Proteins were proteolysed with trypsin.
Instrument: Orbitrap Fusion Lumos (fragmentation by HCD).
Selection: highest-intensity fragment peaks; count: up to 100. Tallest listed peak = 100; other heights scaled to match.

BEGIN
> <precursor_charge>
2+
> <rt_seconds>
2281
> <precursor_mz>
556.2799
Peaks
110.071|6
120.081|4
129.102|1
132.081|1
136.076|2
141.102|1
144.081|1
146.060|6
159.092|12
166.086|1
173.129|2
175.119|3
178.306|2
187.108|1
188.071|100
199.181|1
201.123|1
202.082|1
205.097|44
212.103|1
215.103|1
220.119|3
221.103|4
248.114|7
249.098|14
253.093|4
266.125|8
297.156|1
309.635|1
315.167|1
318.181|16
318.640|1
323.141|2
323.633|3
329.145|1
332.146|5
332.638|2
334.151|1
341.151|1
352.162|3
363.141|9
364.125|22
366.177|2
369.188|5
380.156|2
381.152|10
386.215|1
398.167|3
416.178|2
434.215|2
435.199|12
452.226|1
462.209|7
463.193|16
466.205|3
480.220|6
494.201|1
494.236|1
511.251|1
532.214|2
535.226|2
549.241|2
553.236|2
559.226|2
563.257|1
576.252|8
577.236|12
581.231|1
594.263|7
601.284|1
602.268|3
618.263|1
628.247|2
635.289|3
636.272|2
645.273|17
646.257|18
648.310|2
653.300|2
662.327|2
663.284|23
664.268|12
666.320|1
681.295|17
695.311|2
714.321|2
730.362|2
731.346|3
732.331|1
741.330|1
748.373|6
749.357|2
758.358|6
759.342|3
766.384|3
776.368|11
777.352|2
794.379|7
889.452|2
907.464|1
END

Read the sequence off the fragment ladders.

The neutral mass of the precursor (m/z 556.2799, 2+) is 1110.545 Da.

In the b series, reading runs from the N-terminus and begins at a proton (1.007):
b2 266.125: +265.118 = a gap that may be H + Q (this step gives no order)
b3 381.152: +115.027 = D
b4 480.220: +99.068 = V
b5 594.263: +114.043 = N
b6 681.295: +87.032 = S
b7 794.379: +113.084 = L/I
b8 907.464: +113.085 = L/I
What is left from the last b ion to MH+ less water: 186.08 = W

The steps fix [265.118 Da]DVNSLLW, where a mass stands for residues that they leave open. I and L are not distinguished.

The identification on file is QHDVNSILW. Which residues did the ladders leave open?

QH weighs 265.117, for the gap of 265.118.
Calculated mass 1110.546 Da; observed 1110.545 Da.

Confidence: confident
Peak identities: 205.097 (y1) | 663.284 (b6-H2O) | 364.125 (b3-NH3) | 681.295 (b6) | 463.193 (b4-NH3) | 318.181 (y2) | 249.098 (b2-NH3) | 577.236 (b5-NH3) | 664.268 (b6-NH3) | 159.092 (immonium W) | 776.368 (b7-H2O) | 381.152 (b3) | 363.141 (b3-H2O) | 266.125 (b2) | 576.252 (b5-H2O) | 462.209 (b4-H2O) | 248.114 (b2-H2O) | 794.379 (b7) | 594.263 (b5) | 480.220 (b4) | 110.071 (immonium H) | 332.146 (b6-H2O^2+) | 253.093 (int. HD) | 352.162 (int. HDV) | 766.384 (a7) | 466.205 (int. HDVN) | 332.638 (b6-NH3^2+) | 777.352 (b7-NH3) | 889.452 (b8-H2O) | 173.129 (int. SI-CO) | 416.178 (int. DVNS) | 653.300 (a6) | 202.082 (int. NS) | 452.226 (a4) | 907.464 (b8) | 315.167 (int. NSI) | 329.145 (int. DVN) | 341.151 (b6^2+) | 297.156 (int. NSI-H2O) | 187.108 (int. DV-CO) | 215.103 (int. DV) | 201.123 (int. SI)